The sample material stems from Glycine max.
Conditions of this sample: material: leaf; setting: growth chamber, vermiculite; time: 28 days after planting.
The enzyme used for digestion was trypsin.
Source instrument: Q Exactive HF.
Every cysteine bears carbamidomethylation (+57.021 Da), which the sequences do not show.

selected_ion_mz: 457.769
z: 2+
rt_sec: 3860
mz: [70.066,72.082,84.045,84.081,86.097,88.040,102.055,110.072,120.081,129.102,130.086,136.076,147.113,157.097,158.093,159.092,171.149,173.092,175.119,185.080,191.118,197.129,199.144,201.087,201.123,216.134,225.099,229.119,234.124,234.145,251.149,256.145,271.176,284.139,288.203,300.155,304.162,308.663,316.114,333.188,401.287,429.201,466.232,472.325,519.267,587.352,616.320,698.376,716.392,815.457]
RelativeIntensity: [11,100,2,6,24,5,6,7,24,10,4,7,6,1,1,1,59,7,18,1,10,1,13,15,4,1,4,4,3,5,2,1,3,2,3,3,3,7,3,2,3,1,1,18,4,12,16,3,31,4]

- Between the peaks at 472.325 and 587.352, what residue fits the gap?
  The step is 115.027; aspartate (D) has residue mass 115.027 and matches it.

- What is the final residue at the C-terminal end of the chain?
  Arginine [R].

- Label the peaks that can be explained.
  175.119 is y1 +R, 288.203 is y2 +I, 401.287 is y3 +L, 472.325 is y4 +A, 587.352 is y5 +D, 716.392 is y6 +E, 815.457 is y7 +V, 199.144 is b2 +VV, 158.093 is y1-NH3, 271.176 is y2-NH3, 171.149 is a2, 201.123 is VE-CO internal, 229.119 is VE internal, 300.155 is DAL internal, 316.114 is EDA internal, 429.201 is EDAL internal, 72.082 is imm. V, 84.045 is imm. E-H2O, 86.097 is imm. L/I, 88.040 is imm. D, 102.055 is imm. E

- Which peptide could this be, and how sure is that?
  VVEDALIR
How sure: almost certain